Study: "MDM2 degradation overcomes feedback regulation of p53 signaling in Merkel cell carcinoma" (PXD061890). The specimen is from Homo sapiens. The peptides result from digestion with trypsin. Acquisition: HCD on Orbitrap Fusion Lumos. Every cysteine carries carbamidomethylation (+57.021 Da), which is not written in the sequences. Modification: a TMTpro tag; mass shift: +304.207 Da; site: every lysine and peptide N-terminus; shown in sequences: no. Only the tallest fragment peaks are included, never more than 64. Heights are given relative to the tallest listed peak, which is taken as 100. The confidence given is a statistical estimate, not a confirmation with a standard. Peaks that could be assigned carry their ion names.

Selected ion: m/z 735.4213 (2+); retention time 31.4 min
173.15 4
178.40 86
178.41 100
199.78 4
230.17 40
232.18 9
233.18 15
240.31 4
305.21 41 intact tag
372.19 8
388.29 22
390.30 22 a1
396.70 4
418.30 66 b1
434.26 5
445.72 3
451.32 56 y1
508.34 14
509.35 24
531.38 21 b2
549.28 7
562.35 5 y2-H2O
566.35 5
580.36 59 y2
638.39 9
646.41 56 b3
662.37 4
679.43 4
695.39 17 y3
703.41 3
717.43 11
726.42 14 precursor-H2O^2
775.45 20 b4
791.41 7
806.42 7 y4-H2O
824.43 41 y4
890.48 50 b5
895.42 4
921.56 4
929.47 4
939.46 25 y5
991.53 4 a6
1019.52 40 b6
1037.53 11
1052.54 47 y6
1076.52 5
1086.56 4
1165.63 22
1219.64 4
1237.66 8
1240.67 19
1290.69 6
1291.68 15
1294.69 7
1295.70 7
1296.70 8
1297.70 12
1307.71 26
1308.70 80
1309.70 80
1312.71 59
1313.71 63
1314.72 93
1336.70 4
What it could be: {"LLDEDEK": "99%"}
Mods: only the fixed ones | Chemical formula: C52[13C]14H110N10[15N]4O22 | Monoisotopic mass: 1468.8270 Da | Precursor mass error: +0.7 ppm | Cleavages seen: 6 of 6 | Protein match: Transcription factor SOX-15 (SOX15, O60248) | Location: 89-95 | Precursor neutral mass: 1468.828 Da | Order not fixed by the main ion series: none